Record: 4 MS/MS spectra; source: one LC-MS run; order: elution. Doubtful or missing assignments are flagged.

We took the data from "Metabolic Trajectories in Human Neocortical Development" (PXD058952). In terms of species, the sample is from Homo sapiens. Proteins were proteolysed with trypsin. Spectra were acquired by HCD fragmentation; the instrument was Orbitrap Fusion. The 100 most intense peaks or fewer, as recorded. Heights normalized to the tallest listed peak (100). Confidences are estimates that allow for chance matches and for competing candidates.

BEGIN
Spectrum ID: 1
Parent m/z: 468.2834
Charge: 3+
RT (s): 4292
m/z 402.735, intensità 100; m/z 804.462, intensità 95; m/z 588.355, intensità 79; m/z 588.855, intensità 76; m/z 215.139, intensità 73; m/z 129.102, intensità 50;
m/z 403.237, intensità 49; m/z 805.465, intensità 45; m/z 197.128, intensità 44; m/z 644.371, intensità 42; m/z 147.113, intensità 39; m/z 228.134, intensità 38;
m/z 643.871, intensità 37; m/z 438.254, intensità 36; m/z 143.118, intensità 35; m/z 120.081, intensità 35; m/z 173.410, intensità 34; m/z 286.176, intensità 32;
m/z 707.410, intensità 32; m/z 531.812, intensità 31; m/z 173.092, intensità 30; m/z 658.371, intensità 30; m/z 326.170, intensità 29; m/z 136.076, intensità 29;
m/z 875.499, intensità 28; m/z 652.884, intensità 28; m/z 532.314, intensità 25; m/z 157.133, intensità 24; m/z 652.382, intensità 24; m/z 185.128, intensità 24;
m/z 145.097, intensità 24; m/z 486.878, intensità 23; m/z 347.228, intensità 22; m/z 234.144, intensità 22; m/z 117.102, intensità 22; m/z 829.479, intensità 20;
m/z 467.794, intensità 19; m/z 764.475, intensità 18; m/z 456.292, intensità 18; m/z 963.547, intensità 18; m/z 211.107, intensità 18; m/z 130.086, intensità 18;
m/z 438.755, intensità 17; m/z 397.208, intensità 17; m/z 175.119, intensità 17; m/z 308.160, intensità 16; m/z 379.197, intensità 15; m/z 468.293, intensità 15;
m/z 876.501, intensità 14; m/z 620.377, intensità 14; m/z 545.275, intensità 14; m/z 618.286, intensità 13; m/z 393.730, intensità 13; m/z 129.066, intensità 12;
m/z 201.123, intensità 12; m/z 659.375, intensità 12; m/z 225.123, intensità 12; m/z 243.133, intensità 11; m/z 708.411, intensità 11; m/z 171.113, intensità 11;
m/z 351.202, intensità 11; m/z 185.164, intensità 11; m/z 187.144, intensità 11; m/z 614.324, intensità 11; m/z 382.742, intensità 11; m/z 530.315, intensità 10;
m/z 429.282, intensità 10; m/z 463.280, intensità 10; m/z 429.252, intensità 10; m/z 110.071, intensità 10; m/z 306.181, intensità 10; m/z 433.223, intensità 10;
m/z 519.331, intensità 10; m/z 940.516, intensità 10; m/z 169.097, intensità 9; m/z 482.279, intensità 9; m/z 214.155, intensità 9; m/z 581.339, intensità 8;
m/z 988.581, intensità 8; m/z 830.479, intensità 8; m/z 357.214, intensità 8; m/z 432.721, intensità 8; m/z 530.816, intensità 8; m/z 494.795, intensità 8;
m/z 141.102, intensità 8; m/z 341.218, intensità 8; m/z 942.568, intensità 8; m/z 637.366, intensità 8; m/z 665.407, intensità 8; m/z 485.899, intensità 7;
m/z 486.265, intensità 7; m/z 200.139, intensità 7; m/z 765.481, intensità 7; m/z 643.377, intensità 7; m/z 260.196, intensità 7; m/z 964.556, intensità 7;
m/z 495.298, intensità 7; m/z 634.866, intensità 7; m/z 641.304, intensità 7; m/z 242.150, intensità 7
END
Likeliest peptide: VQIVYK[Methyl]PVDLSK [good]
Calculated mass: 1401.8232 Da; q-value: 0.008
Explained peaks:
y1	147.11
y2	234.14
y3	347.23
y6	658.37
y8	963.55
y8^2	482.28
y9^2	531.81
y10^2	588.36
y11^2	652.38
b2	228.13
b3	341.22
y1-H2O	129.10
y1-NH3	130.09
y11-H2O^2	643.38
y11-NH3^2	643.87
b2-NH3	211.11
a2	200.14
internal YK[Methyl]P	403.24
imm(Y)	136.08
y9^2 M+1	532.31
y10^2 M+1	588.86
y11-NH3^2 M+1	644.37
y11^2 M+1	652.88
y6 M+1	659.38
y8 M+1	964.56

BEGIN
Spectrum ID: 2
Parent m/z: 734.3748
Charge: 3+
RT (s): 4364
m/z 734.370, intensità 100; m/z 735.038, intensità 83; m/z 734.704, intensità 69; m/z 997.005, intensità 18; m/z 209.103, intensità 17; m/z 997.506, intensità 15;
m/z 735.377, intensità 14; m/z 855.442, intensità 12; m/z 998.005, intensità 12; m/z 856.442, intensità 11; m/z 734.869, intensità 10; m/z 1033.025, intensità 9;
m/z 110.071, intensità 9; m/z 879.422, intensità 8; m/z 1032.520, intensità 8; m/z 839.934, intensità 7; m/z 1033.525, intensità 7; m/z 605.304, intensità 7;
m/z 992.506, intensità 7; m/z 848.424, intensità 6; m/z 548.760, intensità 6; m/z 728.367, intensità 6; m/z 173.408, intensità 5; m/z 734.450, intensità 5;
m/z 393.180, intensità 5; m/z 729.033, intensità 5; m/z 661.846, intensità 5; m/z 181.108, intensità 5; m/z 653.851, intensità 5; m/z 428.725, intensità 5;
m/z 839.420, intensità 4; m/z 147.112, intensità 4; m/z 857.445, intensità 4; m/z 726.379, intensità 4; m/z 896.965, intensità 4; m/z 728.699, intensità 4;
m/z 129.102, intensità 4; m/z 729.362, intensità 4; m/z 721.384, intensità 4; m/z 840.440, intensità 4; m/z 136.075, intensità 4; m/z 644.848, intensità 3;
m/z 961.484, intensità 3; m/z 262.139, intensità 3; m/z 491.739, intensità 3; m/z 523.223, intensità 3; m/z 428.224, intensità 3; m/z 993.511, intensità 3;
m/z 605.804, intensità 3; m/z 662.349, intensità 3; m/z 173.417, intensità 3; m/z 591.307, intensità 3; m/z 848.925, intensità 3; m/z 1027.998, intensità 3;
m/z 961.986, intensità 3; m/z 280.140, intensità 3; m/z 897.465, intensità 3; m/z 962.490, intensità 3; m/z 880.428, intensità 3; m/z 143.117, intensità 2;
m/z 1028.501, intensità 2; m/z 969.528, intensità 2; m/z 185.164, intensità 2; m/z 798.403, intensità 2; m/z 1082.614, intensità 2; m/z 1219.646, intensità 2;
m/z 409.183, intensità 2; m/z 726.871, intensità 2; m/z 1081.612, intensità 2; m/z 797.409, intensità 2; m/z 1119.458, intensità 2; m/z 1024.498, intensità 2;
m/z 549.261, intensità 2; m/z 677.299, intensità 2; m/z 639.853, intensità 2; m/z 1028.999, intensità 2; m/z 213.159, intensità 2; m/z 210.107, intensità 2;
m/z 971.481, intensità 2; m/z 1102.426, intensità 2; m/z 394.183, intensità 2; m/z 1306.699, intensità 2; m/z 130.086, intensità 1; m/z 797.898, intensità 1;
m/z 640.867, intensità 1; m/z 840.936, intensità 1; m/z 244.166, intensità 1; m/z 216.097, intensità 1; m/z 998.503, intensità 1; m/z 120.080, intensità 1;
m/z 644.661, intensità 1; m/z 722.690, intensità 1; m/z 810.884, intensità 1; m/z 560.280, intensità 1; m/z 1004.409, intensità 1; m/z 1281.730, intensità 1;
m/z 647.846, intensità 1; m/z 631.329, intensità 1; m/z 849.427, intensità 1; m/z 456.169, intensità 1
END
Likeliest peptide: HAAENPGK[Methyl]YNILGTNTIMDK [good]
Calculated mass: 2200.0947 Da; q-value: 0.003
Explained peaks:
y1	147.11
y2	262.14
y3	393.18
y8	879.42
y9	992.51
y16^2	896.97
y17^2	961.48
y18^2	997.01
y19^2	1032.52
b2	209.10
b3	280.14
b4	409.18
b5	523.22
b7	677.30
b9^2	491.74
b10^2	548.76
b11^2	605.30
b12^2	661.85
b15^2	797.90
b16^2	848.42
b19^2	1028.00
y1-H2O	129.10
y1-NH3	130.09
b16-H2O^2	839.42
a2	181.11
parent-H2O^3	728.37
parent^3	734.37
internal TN	216.10
imm(H)	110.07
imm(Y)	136.08
b2 M+1	210.11
y3 M+1	394.18
b10^2 M+1	549.26
b11^2 M+1	605.80
b12^2 M+1	662.35
parent-H2O^3 M+1	728.70
parent-H2O^3 M+2	729.03
parent-H2O^3 M+3	729.36
parent^3 M+1	734.70
parent^3 M+2	735.04
parent^3 M+3	735.38
b15^2 M+1	798.40
b16^2 M+1	848.93
b16^2 M+2	849.43
y8 M+1	880.43
y16^2 M+1	897.47
y17^2 M+1	961.99
y17^2 M+2	962.49
y9 M+1	993.51
y18^2 M+1	997.51
y18^2 M+2	998.01
y18^2 M+3	998.50
b19^2 M+1	1028.50
b19^2 M+2	1029.00
y19^2 M+1	1033.03
y19^2 M+2	1033.53

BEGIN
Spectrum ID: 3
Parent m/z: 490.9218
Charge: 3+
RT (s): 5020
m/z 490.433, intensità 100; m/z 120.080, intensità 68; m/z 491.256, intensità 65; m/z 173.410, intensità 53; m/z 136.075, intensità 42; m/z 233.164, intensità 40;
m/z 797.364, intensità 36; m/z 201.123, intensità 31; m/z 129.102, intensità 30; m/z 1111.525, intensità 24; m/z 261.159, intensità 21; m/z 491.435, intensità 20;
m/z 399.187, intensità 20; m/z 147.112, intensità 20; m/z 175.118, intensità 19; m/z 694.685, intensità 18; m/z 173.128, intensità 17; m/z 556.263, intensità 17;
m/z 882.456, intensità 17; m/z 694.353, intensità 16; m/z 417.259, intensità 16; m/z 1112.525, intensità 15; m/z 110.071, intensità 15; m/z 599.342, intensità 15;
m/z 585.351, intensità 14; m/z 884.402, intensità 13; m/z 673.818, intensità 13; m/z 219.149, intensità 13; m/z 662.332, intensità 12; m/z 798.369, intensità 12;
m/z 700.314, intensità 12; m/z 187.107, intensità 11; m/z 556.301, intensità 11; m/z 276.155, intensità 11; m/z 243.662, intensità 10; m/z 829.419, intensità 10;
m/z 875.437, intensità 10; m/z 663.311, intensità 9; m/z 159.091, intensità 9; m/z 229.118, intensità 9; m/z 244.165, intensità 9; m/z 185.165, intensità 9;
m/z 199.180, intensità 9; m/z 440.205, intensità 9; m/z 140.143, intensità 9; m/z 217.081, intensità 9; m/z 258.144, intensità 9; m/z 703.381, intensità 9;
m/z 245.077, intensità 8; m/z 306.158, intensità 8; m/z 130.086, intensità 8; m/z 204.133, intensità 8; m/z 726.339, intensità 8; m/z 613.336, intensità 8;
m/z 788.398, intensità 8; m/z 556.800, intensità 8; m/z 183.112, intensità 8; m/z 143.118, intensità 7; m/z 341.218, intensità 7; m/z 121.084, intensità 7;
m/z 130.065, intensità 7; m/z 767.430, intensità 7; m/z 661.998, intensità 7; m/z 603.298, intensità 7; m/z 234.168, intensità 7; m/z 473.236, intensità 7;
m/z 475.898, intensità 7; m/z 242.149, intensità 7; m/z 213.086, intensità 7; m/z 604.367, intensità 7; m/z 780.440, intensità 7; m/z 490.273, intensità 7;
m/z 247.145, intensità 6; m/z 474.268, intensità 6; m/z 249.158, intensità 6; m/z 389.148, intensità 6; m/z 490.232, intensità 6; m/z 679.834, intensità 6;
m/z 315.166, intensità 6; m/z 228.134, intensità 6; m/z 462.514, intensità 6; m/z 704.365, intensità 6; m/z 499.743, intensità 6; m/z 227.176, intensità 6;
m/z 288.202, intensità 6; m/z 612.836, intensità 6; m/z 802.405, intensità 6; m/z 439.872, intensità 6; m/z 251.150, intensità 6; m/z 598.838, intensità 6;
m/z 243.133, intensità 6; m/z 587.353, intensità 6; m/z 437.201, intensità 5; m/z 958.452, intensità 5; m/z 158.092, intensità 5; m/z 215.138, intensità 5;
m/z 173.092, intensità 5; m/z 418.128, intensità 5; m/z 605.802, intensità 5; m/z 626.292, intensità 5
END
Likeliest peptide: IFVGGLSPD[Dehydrated]TPEEK [tentative]; IFVGGLSPDT[Dehydrated]PEEK [speculative]; IFVGGLSPDTPE[Dehydrated]EK [speculative]
Explained peaks (best match):
y1	147.11
y2	276.16
y5	603.30
y6	700.31
y7	797.36
y7^2	399.19
y8	884.40
y11	1111.53
y11^2	556.26
y12^2	605.80
b2	261.16
b5	474.27
b6	587.35
y1-H2O	129.10
y1-NH3	130.09
y2-H2O	258.14
a2	233.16
internal GGL	228.13
internal GGLS	315.17
imm(F)	120.08
imm(F) M+1	121.08
a2 M+1	234.17
y7 M+1	798.37
y11 M+1	1112.53

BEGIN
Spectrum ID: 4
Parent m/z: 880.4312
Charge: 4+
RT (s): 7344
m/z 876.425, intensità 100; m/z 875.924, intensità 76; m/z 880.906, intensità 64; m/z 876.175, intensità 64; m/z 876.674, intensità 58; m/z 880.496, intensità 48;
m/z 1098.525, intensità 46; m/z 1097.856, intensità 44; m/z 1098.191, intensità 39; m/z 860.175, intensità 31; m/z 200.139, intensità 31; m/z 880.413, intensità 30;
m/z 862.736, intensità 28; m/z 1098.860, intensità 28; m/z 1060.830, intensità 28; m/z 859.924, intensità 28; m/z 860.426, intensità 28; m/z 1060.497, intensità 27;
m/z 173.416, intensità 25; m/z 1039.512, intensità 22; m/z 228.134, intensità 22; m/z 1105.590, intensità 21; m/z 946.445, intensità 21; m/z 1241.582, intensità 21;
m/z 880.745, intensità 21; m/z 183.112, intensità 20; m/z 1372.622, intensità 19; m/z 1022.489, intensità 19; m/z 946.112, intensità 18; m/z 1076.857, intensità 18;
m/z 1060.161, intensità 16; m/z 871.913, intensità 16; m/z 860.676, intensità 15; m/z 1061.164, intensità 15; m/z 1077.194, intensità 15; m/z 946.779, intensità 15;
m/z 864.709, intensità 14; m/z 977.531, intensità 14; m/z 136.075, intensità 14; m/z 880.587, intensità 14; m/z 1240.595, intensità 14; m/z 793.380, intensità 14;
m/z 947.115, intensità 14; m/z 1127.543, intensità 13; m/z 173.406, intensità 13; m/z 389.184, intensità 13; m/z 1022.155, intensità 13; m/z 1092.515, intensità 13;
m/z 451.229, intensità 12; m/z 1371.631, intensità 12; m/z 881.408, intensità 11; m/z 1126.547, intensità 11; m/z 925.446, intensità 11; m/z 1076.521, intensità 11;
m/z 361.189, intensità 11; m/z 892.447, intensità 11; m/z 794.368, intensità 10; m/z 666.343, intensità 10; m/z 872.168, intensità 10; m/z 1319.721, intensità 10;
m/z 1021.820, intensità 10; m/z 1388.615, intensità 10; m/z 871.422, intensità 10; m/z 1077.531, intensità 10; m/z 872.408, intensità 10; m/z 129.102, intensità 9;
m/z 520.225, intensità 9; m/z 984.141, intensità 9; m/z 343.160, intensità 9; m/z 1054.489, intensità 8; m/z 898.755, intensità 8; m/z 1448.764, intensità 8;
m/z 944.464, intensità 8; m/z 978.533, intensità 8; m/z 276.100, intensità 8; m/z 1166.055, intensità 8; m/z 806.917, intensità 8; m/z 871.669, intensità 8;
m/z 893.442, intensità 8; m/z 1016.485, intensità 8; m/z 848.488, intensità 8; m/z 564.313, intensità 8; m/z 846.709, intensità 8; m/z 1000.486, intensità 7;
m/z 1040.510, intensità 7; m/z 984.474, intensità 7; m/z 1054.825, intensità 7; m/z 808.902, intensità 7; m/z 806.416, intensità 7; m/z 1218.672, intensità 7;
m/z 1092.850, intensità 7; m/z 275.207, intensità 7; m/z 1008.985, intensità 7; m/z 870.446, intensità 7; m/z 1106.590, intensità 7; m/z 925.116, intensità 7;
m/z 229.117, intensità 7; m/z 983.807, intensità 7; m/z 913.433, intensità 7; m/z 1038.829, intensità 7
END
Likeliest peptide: QVLDNLTM[Dioxidation]EKSDLEMQYETLQEELM[Oxidation]ALKK [tentative]; QVLDNLTMEKSDLEM[Dioxidation]QYETLQEELM[Oxidation]ALKK [speculative]
Explained peaks (best match):
y2	275.21
y7	848.49
y8	977.53
y9	1105.59
y10	1218.67
y11	1319.72
y12	1448.76
y13^2	806.42
y14^2	870.45
y16^2	1000.49
y23^3	946.11
y24^3	983.81
y25^3	1021.82
y26^3	1060.16
y27^3	1097.86
b2	228.13
y1-H2O	129.10
b6-NH3	666.34
a2	200.14
parent-H2O^4	875.92
parent-NH3^4	876.18
internal LDN	343.16
imm(Y)	136.08
y13^2 M+1	806.92
parent-NH3^4 M+1	876.43
parent-NH3^4 M+2	876.67
y23^3 M+1	946.45
y23^3 M+2	946.78
y23^3 M+3	947.12
y8 M+1	978.53
y24^3 M+1	984.14
y24^3 M+2	984.47
y25^3 M+1	1022.16
y25^3 M+2	1022.49
y26^3 M+1	1060.50
y26^3 M+2	1060.83
y26^3 M+3	1061.16
y27^3 M+1	1098.19
y27^3 M+2	1098.53
y27^3 M+3	1098.86
y9 M+1	1106.59